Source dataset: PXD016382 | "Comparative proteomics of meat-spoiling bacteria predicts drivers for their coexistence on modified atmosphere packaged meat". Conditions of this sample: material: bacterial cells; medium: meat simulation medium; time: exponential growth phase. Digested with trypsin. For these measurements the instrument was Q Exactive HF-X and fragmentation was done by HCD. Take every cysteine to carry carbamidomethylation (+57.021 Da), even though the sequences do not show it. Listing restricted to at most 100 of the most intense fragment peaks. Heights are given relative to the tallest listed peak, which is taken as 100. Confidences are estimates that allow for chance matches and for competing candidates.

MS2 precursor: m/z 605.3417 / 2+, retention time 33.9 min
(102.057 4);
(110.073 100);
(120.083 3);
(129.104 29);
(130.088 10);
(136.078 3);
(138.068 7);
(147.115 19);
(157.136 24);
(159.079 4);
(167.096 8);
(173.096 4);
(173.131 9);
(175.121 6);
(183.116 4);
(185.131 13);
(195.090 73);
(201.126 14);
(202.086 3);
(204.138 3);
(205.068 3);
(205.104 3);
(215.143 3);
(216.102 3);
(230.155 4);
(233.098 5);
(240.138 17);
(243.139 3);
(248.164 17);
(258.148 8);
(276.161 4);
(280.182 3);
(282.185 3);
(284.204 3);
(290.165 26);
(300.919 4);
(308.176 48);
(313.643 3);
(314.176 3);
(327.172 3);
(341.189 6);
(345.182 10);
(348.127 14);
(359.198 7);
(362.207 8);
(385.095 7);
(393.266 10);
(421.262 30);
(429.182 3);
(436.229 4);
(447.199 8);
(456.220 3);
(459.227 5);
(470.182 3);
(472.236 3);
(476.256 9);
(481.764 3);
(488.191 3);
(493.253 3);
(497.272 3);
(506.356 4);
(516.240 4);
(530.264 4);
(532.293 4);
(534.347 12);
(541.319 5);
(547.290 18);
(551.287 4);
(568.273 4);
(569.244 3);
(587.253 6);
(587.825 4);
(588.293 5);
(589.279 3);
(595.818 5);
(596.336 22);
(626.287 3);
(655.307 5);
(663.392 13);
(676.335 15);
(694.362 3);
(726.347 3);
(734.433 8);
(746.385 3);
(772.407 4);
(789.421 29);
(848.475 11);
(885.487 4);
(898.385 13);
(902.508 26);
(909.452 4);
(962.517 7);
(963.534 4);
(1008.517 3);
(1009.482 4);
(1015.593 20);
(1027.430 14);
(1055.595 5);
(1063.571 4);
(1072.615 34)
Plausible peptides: {"HGLILEANNTK": "secure, 99%"}
Monoisotopic mass: 1208.6513 Da
Cleavages seen: 10 of 10
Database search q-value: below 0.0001
Protein: Reactive intermediate/imine deaminase (CKN69_06520, A0A7Z8D192)
Protein positions: 288-298
Stretches of unproven order: none
Explained peaks:
110.073,Imm-H
195.090,b2
308.176,b3
1072.615,y10
421.262,b4
789.421,y7
129.104,y1-H2O
290.165,b3-H2O
902.508,y8
596.336,p-H2O^2
1015.593,y9
147.115,y1
547.290,y5
248.164,y2
676.335,y6
663.392,b6
534.347,b5
848.475,b8
345.182,y3-NH3
130.088,y1-NH3
393.266,a4
476.256,y4
362.207,y3
734.433,b7
167.096,a2
962.517,b9
459.227,y4-NH3
1055.595,y10-NH3
230.155,y2-H2O
530.264,y5-NH3
532.293,b10^2
1063.571,b10
102.057,Imm-E
885.487,y8-NH3
506.356,a5
243.139,internal-LE
215.143,internal-LE-CO
216.102,internal-NT
481.764,b9^2
280.182,a3
Likely also present: ALEGDASYEEK, charge 2, m/z 606.28; its peaks: b2 185.131, y2 276.161, b3 314.176, y4 568.273, y5 655.307, y8 898.385, y9 1027.430